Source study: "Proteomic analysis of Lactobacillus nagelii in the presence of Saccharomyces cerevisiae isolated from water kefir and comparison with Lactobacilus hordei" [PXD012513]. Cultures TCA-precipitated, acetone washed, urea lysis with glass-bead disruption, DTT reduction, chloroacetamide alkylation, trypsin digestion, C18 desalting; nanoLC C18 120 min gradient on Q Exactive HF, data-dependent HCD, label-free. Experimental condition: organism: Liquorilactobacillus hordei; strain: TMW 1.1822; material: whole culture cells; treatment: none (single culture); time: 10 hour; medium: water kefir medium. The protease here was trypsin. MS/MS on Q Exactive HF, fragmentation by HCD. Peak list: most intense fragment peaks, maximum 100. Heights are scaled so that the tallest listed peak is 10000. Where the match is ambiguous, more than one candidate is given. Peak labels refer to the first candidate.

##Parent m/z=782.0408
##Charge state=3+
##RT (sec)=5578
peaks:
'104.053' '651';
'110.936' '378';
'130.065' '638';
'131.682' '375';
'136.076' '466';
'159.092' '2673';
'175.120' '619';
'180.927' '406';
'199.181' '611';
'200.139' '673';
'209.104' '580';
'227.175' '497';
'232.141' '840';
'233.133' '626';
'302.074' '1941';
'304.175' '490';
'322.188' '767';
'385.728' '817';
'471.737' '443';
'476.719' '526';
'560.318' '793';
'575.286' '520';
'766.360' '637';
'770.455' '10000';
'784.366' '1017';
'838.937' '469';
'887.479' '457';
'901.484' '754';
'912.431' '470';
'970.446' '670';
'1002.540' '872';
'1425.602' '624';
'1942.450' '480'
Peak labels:
175.12,y1
232.14,y2
560.32,y5
770.46,y7
385.73,y7(2+)
901.48,y8
1002.54,y9
209.10,b2
322.19,b3
784.37,b7
970.45,b8
304.18,b3-H2O
766.36,b7-H2O
476.72,b8-H2O(2+)
1425.60,b13-H2O
104.05,imm. M
136.08,imm. Y
159.09,imm. W
Ranking:
- HALPDYSWADDATMPLTQVGR, 99%
Chemical formula: C103H154N28O33S | Calculated mass: 2343.0954 Da | Precursor error: +2.2 ppm | Intensity explained: 73% | Bond coverage: 10 of 20 | Source protein: Histidine phosphatase (BSQ49_10835, A0A3S6QRA2) | Position in protein: 13-33 | Precursor neutral mass: 2343.101 Da